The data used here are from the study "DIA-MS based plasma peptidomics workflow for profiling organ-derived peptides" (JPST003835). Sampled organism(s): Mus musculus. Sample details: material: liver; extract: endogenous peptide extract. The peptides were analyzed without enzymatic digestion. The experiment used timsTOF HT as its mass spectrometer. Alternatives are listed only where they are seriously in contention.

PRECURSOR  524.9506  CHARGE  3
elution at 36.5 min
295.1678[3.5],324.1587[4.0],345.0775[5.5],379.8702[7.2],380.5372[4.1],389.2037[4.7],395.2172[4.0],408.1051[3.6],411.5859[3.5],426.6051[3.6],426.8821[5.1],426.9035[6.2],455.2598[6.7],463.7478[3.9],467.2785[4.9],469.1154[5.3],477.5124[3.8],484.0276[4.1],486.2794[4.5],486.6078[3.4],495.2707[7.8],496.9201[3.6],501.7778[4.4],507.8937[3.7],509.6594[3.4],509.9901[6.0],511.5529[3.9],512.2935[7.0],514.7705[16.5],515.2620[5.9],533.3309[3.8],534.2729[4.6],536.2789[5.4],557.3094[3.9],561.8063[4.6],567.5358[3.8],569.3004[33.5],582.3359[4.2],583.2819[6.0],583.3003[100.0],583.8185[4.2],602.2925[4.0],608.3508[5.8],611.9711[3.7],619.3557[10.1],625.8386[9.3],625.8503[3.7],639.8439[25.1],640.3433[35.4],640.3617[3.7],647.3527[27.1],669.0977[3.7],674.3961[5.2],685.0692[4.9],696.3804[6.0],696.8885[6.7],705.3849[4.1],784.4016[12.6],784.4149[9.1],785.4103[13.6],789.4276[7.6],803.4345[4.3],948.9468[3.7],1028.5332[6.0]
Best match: DRVYIHPFHLLY
Confidence: 99%
Competing matches: nothing close
Elemental formula: C77H109N19O17
Calculated mass: 1571.8249 Da
Precursor mass error: +3.2 ppm
Explained intensity: 51%
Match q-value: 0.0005
Protein's organism: Mus musculus
Assignments:
295.1678  y2
395.2172  y6++
463.7478  y7++
486.6078  y11+++
495.2707  internal-IHPF
514.7705  b8++
534.2729  b4
583.3003  b9++
619.3557  a5
639.8439  b10++
640.3433  b10++ iso1
647.3527  b5
696.3804  b11++
696.8885  b11++ iso1
784.4149  b6
789.4276  y6
1028.5332  b8